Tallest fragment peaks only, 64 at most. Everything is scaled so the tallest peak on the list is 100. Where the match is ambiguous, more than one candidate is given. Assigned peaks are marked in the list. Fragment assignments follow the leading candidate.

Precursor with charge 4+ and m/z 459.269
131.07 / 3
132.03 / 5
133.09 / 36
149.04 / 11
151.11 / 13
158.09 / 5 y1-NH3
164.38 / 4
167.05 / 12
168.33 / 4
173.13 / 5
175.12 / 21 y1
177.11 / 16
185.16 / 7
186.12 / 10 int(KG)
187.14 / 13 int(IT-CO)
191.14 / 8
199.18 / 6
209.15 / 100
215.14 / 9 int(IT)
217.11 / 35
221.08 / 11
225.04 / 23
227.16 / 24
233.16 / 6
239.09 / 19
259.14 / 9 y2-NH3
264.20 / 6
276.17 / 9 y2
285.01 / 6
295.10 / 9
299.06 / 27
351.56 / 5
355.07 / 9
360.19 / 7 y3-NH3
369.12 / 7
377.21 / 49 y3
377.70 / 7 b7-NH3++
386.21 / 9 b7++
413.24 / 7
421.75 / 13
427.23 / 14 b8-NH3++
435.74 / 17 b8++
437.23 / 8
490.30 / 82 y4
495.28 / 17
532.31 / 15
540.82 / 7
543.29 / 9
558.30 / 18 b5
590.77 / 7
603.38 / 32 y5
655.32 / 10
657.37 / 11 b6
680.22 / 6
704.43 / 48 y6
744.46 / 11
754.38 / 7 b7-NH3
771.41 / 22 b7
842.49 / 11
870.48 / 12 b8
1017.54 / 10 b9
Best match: RKGTDVNVFITILTTR - 99%
Calculated monoisotopic mass: 1833.0472 Da | Matched intensity: 44% | Bond coverage: 11 of 15 | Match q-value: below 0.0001

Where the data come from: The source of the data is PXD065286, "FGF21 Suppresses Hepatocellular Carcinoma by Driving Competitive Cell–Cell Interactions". Organism(s): Canis lupus familiaris. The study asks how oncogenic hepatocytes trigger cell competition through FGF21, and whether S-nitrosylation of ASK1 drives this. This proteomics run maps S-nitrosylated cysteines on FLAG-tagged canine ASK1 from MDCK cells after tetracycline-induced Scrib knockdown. The sample: strain: MDCK; material: cells; genotype: FLAG-tagged ASK1 stable expression with tetracycline-inducible Scrib shRNA; extract: biotin switch, anti-FLAG immunoprecipitation of ASK1, trypsin digest. Cleaved with trypsin. Measurements were performed with Q Exactive as the instrument.